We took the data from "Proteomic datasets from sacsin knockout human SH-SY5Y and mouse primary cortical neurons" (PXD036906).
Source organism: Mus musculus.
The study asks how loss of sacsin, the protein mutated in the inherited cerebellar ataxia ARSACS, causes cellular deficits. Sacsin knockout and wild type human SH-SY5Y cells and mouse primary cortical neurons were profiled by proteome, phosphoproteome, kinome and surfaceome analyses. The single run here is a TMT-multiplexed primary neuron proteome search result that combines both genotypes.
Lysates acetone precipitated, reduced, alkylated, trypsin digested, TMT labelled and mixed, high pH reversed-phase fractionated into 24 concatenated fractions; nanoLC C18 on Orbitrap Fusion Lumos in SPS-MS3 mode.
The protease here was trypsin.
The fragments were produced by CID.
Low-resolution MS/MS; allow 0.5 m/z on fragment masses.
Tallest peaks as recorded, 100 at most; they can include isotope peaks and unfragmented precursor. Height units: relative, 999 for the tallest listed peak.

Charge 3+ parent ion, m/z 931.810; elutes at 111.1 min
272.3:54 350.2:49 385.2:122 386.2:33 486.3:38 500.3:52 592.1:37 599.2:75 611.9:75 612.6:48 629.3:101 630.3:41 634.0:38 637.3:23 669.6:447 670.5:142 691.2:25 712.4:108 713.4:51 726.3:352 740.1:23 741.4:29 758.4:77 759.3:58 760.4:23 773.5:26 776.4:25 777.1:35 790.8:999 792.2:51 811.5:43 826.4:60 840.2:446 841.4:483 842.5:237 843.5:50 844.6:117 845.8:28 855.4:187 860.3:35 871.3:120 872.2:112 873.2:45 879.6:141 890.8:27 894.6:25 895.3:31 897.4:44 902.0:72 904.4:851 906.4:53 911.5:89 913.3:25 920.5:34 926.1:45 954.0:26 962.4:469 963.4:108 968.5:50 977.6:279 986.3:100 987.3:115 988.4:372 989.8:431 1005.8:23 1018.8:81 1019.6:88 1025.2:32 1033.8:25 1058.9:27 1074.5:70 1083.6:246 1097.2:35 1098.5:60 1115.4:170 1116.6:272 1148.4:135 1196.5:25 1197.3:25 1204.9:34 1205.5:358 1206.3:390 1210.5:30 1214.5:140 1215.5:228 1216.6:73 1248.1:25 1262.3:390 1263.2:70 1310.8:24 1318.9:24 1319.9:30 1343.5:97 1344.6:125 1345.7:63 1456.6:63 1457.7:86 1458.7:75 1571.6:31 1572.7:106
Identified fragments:
* 790.8 = b11(2+)
* 904.4 = b13(2+)
* 841.4 = b5
* 962.4 = b14(2+)
* 669.6 = b9(2+)
* 840.2 = b12(2+)
* 988.4 = b6
* 1205.5 = b18(2+)
* 726.3 = b10(2+)
* 842.5 = b5 13C
* 855.4 = y14(2+)
* 1115.4 = y9
* 1214.5 = y10
* 385.2 = y3
* 871.3 = y7
* 712.4 = b4
* 629.3 = y5
* 986.3 = y8
* 1343.5 = y11
* 1018.8 = b15(2+)
* 758.4 = y6
* 611.9 = b8(2+)
* 599.2 = b3
* 1456.6 = y12
* 500.3 = y4
* 713.4 = b4 13C
* 630.3 = y5 13C
* 486.3 = b2
* 386.2 = y3 13C
* 1571.6 = y13
Proposed sequence: [+229.1629]-QQLLEFPHDLEVEDLEEDIPR 99%
Formula: C121[13C]4H194N29[15N]O42
Share of listed intensity explained: 55%
Bonds covered: 17 of 20
Observed mass: 2792.408 Da
Stretches of unproven order: Q1-Q2, I19-R21